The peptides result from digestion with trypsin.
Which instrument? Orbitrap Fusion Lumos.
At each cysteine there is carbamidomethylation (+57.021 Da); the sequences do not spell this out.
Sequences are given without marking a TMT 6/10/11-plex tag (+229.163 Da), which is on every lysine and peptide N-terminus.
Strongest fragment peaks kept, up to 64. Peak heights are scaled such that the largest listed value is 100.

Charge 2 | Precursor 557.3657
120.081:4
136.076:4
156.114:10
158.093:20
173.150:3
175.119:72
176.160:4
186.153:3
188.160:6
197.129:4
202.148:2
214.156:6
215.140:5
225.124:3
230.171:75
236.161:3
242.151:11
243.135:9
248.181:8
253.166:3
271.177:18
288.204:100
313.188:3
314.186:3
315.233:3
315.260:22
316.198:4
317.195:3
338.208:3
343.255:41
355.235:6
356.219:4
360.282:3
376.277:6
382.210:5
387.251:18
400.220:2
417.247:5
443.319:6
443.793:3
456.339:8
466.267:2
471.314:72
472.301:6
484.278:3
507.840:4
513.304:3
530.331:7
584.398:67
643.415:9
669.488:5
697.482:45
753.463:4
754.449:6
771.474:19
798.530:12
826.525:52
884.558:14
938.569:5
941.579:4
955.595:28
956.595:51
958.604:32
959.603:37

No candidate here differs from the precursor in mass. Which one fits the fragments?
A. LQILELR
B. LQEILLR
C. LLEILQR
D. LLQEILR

A, sequence LQILELR. Ion types: b and y; matched: 11 for A, 7 for B, 4 for C and 8 for D.

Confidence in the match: strong
Assignments:
| m/z | ion |
|---|---|
| 288.204 | y2 |
| 230.171 | cleaved tag |
| 175.119 | y1 |
| 471.314 | b2 |
| 584.398 | b3 |
| 826.525 | b5 |
| 697.482 | b4 |
| 343.255 | b1 |
| 315.260 | a1 |
| 158.093 | y1-NH3 |
| 771.474 | y6 |
| 271.177 | y2-NH3 |
| 798.530 | a5 |
| 242.151 | internal-QI |
| 643.415 | y5 |
| 243.135 | internal-LE |
| 530.331 | y4 |
| 443.319 | a2 |
| 355.235 | internal-QIL |
| 754.449 | y6-NH3 |
| 214.156 | internal-QI-CO |
| 669.488 | a4 |
| 215.140 | internal-LE-CO |
| 417.247 | y3 |
| 356.219 | internal-ILE |
| 753.463 | y6-H2O |
| 484.278 | internal-QILE |
| 338.208 | internal-ILE-H2O |
| 513.304 | y4-NH3 |
| 225.124 | internal-LE-H2O |
| 400.220 | y3-NH3 |